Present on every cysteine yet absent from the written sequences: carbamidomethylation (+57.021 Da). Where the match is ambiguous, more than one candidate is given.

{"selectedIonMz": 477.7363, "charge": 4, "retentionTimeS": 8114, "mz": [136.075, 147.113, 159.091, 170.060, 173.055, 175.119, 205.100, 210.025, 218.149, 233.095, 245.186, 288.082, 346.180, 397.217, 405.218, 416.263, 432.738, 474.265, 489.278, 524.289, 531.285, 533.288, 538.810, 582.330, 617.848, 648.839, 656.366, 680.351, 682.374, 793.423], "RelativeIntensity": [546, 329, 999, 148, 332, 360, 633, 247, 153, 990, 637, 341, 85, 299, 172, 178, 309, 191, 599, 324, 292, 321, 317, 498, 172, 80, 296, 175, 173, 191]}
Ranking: {"GDDAWEASVLAHSHTLAK": "99%"}
Mods: none
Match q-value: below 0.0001
Observed mass: 1906.916 Da
Residues the ladder does not order: G1-D2, A4-W5, S13-L16
Interpreted peaks:
| m/z | ion |
|---|---|
| 147.113 | y1 |
| 218.149 | y2 |
| 656.366 | y6 |
| 793.423 | y7 |
| 397.217 | y7^2 |
| 432.738 | y8^2 |
| 489.278 | y9^2 |
| 538.810 | y10^2 |
| 582.330 | y11^2 |
| 617.848 | y12^2 |
| 682.374 | y13^2 |
| 173.055 | b2 |
| 288.082 | b3 |
| 159.091 | imm(W) |

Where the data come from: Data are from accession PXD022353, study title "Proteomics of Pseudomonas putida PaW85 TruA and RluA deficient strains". Biological source: Pseudomonas putida KT2440. Conditions of this sample: strain: PaW85 (KT2440 isogenic); material: whole cells; genotype: wild type; medium: M9 glucose + casamino acids; time: mid-log phase. Proteins were cut into peptides with trypsin. Data acquired on LTQ Orbitrap XL.